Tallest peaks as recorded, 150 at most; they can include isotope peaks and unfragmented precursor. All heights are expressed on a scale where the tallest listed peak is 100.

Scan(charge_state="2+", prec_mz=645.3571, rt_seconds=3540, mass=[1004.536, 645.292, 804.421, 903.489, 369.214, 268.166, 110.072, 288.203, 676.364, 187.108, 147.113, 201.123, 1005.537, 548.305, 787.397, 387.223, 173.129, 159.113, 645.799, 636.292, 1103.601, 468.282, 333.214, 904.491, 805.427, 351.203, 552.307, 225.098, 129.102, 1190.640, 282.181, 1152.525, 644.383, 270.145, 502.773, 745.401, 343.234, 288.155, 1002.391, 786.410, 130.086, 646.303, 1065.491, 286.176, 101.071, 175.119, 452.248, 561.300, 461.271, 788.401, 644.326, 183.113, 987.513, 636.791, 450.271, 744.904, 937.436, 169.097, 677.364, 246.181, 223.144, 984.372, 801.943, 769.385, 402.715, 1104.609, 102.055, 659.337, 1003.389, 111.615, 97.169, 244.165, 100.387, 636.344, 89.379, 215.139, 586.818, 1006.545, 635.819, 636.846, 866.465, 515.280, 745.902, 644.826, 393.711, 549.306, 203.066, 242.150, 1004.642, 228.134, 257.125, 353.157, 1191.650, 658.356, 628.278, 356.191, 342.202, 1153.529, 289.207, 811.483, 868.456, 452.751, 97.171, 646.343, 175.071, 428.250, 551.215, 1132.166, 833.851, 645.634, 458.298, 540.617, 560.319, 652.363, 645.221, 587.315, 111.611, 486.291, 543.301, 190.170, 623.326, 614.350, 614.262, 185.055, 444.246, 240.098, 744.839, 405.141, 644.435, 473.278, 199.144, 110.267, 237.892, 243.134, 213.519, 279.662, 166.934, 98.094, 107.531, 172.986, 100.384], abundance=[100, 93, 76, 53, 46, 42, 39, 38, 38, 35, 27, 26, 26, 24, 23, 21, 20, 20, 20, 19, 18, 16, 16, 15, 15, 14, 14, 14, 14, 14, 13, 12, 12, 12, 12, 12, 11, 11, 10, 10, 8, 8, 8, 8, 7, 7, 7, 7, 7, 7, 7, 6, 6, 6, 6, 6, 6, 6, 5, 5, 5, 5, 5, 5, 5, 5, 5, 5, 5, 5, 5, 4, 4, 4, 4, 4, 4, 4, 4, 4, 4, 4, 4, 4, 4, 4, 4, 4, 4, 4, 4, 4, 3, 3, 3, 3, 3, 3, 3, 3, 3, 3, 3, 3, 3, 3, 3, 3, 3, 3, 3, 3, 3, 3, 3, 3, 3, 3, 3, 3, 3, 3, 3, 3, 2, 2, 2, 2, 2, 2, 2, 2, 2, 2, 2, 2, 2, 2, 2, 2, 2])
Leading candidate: VSVTVQQSQSVK
Reliability: 0.99
Mods: none | Chemical formula: C54H96N16O20 | Calculated monoisotopic mass: 1288.6987 Da | Explained intensity: 61% | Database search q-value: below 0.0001 | Protein: Drebrin-like protein (Abp1, Q9VU84) | Observed mass: 1288.700 Da | Order not fixed by the main ion series: none
Fragment assignments: 101.071 -> Imm-Q, 129.102 -> y1-H2O, 130.086 -> y1-NH3, 147.113 -> y1, 159.113 -> a2, 169.097 -> b2-H2O, 173.129 -> internal-VT-CO, 183.113 -> internal-VT-H2O, 187.108 -> b2, 201.123 -> internal-VT, 228.134 -> internal-VQ, 246.181 -> y2, 257.125 -> internal-QQ, 268.166 -> b3-H2O, 270.145 -> internal-SVT-H2O, 286.176 -> b3, 288.155 -> internal-SVT, 333.214 -> y3, 356.191 -> internal-VQQ, 369.214 -> b4-H2O, 387.223 -> b4, 393.711 -> y7-H2O^2, 402.715 -> y7^2, 428.250 -> internal-VTVQ, 444.246 -> y4-NH3, 452.248 -> y8^2, 452.751 -> y8^2+i, 458.298 -> a5, 461.271 -> y4, 468.282 -> b5-H2O, 486.291 -> b5, 502.773 -> y9^2, 543.301 -> y10-H2O^2, 548.305 -> y5, 549.306 -> y5+i, 552.307 -> y10^2, 586.818 -> y11-H2O^2, 587.315 -> y11-H2O^2+i, 614.350 -> b6, 658.356 -> y6-H2O, 659.337 -> y6-NH3, 676.364 -> y6, 677.364 -> y6+i, 786.410 -> y7-H2O, 787.397 -> y7-NH3, 788.401 -> y7-NH3+i, 804.421 -> y7, 805.427 -> y7+i, 903.489 -> y8, 904.491 -> y8+i, 987.513 -> y9-NH3, 1004.536 -> y9, 1005.537 -> y9+i, 1006.545 -> y9+2i, 1103.601 -> y10, 1104.609 -> y10+i, 1190.640 -> y11, 1191.650 -> y11+i
Probably mixed in: HSQNFDASDIR, 2+, precursor 645.30. Ions: 175.119 -> y1, 225.098 -> b2, 288.203 -> y2, 353.157 -> b3, 561.300 -> y5, 937.436 -> y8, 1002.391 -> b9, 1065.491 -> y9, 1152.525 -> y10

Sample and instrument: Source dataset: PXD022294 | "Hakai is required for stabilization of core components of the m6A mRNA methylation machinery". The biological source of the sample is Drosophila melanogaster. Sample details: strain: S2R+; material: cells; genotype: control knockdown (lacZ dsRNA). Proteins were cut into peptides with trypsin. Acquisition: HCD on Q Exactive Plus.